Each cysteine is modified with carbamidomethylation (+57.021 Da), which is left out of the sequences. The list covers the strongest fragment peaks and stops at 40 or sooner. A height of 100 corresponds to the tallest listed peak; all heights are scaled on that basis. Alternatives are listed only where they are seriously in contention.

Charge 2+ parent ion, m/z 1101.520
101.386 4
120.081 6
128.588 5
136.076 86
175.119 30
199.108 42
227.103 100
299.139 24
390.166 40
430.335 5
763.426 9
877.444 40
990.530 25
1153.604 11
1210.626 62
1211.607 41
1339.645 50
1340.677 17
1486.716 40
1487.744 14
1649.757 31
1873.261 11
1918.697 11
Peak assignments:
m/z 175.119: y1
m/z 763.426: y6
m/z 877.444: y7
m/z 990.530: y8
m/z 1153.604: y9
m/z 1210.626: y10
m/z 1339.645: y11
m/z 1486.716: y12
m/z 1649.757: y13
m/z 299.139: a2
m/z 199.108: PE-CO internal
m/z 227.103: PE internal
m/z 390.166: YPE internal
m/z 120.081: imm(F)
m/z 136.076: imm(Y)
Candidate sequences:
1) YYPEYFEGYINLCTTLR, 0.99
PTMs: only the fixed ones
Elemental formula: C103H144N22O30S
Cleavages seen: 9 of 16
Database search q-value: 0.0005
Protein: Serine phosphatase RsbU (TPE_0010, S5ZWT8)

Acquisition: Sample details: organism: Treponema pedis; material: cell pellet. The protein sample was treated with trypsin for digestion. Instrument | Q Exactive.